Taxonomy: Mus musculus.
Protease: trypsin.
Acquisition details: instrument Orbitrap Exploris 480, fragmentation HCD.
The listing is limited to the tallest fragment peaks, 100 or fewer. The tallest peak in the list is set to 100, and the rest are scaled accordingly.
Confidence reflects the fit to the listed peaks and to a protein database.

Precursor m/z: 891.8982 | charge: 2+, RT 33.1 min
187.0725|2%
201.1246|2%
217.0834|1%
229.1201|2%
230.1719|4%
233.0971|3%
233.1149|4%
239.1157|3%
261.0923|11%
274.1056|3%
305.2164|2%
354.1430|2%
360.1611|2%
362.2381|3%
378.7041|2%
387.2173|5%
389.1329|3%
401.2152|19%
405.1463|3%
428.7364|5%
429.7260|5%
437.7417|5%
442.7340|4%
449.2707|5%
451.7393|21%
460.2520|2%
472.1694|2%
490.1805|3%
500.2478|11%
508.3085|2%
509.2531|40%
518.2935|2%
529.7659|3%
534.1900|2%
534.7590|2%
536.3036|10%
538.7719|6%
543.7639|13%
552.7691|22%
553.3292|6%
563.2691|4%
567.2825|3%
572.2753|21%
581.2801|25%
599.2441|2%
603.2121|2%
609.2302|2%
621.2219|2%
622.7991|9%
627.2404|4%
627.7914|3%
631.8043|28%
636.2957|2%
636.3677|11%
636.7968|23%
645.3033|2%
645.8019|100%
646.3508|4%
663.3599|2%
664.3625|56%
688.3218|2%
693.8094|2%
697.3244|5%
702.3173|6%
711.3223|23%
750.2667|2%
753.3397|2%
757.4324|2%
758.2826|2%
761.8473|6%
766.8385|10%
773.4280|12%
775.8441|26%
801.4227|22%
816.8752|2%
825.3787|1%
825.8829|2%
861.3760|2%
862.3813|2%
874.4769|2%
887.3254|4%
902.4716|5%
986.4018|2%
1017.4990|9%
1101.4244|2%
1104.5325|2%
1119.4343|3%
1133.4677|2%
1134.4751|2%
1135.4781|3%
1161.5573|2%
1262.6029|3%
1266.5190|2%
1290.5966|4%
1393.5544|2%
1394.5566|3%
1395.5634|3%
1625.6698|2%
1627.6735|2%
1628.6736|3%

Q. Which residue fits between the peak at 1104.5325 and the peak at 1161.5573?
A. Gap of 57.0248 observed, consistent with residue mass 57.0215 for glycine (G).

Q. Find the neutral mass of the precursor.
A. 1781.782 Da, the result of (m/z minus 1.00728) times 2.

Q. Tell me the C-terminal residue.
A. Aspartate [D].

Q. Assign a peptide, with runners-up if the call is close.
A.
1. (tmtpro)-GSSQHTDSGEMEVD (0.99)

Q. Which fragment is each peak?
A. 645.8019 is b10++, 664.3625 is b4+, 509.2531 is b7++, 775.8441 is b12++, 581.2801 is b9++, 711.3223 is b11++, 636.7968 is b10-H2O++, 801.4227 is b5+, 552.7691 is b8++, 572.2753 is b9-H2O++, 543.7639 is b8-H2O++, 773.4280 is a5+, 636.3677 is a4+, 500.2478 is b7-H2O++, 261.0923 is EM internal, 536.3036 is b3+, 766.8385 is b12-H2O++, 1017.4990 is b7+, 702.3173 is b11-H2O++, 449.2707 is b2+, 902.4716 is b6+, 233.1149 is y2+, 1290.5966 is b10+, 646.3508 is b4-H2O+, 274.1056 is SGE internal, 1119.4343 is y10+, 389.1329 is DSGE internal, 233.0971 is EM-CO internal, 362.2381 is b1+, 239.1157 is HT internal, 1262.6029 is a10+, 405.1463 is SGEM internal, 1101.4244 is y10-H2O+, 201.1246 is EV-CO internal, 187.0725 is GE internal, 360.1611 is MEV internal, 1104.5325 is b8+, 229.1201 is EV internal, 305.2164 is intact tag, 354.1430 is HTD internal, 825.8829 is b13++ 13C, 518.2935 is b3-H2O+, 508.3085 is a3+, 874.4769 is a6+, 1161.5573 is b9+, 217.0834 is TD internal, 825.3787 is b13++

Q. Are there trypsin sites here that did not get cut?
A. No site was missed.

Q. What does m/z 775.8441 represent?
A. m/z 775.8441: b12++, the first 12 residues (GSSQHTDSGEME), charge 2+.